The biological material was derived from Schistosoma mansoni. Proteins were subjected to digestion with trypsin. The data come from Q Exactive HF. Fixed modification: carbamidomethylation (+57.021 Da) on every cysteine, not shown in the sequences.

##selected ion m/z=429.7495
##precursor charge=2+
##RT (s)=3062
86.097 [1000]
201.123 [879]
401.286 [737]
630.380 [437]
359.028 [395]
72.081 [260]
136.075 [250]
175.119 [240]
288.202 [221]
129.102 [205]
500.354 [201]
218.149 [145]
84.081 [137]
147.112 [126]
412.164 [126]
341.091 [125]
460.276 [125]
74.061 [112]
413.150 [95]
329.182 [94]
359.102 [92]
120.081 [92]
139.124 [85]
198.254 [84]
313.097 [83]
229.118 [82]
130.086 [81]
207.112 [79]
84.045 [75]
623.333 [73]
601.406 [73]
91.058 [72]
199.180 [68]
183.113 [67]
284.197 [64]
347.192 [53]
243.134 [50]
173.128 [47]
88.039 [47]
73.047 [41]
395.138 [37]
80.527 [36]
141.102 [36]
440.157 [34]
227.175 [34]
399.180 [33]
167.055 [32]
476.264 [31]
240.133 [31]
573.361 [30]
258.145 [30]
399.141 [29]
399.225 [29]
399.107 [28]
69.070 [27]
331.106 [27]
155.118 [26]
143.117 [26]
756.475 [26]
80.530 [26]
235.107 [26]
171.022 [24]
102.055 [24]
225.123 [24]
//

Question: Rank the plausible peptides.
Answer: DLGLLEAK
Certainty: 99%

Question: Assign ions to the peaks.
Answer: 84.045 E-H2O immonium, 84.081 K-NH3 immonium, 86.097 L/I immonium, 88.039 a1, 102.055 E immonium, 129.102 y1-H2O, 130.086 y1-NH3, 147.112 y1, 199.180 int(LL-CO), 201.123 a2, 218.149 y2, 225.123 int(LE-H2O), 227.175 int(LL), 229.118 b2, 243.134 int(LE), 258.145 a3, 284.197 int(LGL), 329.182 y3-H2O, 347.192 y3, 399.225 b4, 460.276 y4, 573.361 y5, 623.333 b6-H2O, 630.380 y6

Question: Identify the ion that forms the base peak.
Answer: m/z 86.097 is due to L/I immonium, that is, the immonium ion of leucine or isoleucine.

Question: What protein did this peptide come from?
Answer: PH domain-containing protein (G4VRK9), residues 708 to 715.

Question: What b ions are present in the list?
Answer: b2 and b4.

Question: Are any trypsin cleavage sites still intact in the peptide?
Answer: Zero missed sites.